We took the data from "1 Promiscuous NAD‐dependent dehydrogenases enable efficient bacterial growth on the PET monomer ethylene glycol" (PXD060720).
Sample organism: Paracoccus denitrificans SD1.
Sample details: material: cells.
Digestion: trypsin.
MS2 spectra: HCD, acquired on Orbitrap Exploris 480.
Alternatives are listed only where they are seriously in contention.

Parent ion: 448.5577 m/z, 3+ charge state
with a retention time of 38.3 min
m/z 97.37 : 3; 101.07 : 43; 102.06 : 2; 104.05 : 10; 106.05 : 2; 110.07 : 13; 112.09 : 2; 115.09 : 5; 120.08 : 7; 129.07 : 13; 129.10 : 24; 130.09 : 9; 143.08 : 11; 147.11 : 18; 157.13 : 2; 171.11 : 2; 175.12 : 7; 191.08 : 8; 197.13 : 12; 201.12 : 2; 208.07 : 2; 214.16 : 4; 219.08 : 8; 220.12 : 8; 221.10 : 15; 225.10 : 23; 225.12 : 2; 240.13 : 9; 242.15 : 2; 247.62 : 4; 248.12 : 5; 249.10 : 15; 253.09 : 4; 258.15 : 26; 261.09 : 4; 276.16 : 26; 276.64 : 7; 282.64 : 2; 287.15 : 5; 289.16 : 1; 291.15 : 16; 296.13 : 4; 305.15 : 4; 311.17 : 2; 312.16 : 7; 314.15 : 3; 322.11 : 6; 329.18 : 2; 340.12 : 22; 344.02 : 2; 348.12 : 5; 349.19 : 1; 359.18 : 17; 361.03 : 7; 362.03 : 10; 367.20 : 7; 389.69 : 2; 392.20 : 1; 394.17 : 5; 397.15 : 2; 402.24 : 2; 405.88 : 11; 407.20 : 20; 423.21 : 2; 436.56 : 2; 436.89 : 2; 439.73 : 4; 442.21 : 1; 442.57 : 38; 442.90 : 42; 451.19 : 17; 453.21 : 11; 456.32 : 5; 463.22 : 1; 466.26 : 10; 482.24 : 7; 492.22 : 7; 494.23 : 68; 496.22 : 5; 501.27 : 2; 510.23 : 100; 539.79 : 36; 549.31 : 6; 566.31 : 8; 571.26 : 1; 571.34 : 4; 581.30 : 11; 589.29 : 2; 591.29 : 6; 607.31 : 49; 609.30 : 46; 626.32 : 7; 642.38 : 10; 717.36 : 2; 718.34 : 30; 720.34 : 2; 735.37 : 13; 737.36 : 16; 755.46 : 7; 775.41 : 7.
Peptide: SHDLGVQISMEK (99%)
PTMs: none; Elemental formula: C56H94N16O20S; Intensity explained: 61%; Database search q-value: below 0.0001; Neutral mass: 1342.651 Da; Residues whose order the peaks leave open: S1-H2
Annotated peaks: {"101.07": "imm Q", "102.06": "imm E", "104.05": "imm M", "110.07": "imm H", "129.10": "y1-H2O", "130.09": "y1-NH3", "147.11": "y1", "171.11": "int(LG)", "191.08": "int(SM-CO)", "201.12": "int(IS)", "214.16": "int(QI-CO)", "219.08": "int(SM)", "225.10": "b2", "242.15": "int(QI)", "247.62": "y4^2", "253.09": "int(HD)", "258.15": "y2-H2O", "261.09": "int(ME)", "276.16": "y2", "305.15": "b6^2", "322.11": "b3-H2O", "329.18": "int(QIS)", "340.12": "b3", "348.12": "int(SME)", "359.18": "y6-H2O^2", "407.20": "y3", "453.21": "b4", "482.24": "a5", "492.22": "b5-H2O", "494.23": "y4", "510.23": "b5", "581.30": "a6", "591.29": "b6-H2O", "607.31": "y5", "609.30": "b6", "717.36": "y6-H2O", "718.34": "y6-NH3", "735.37": "y6", "737.36": "b7"}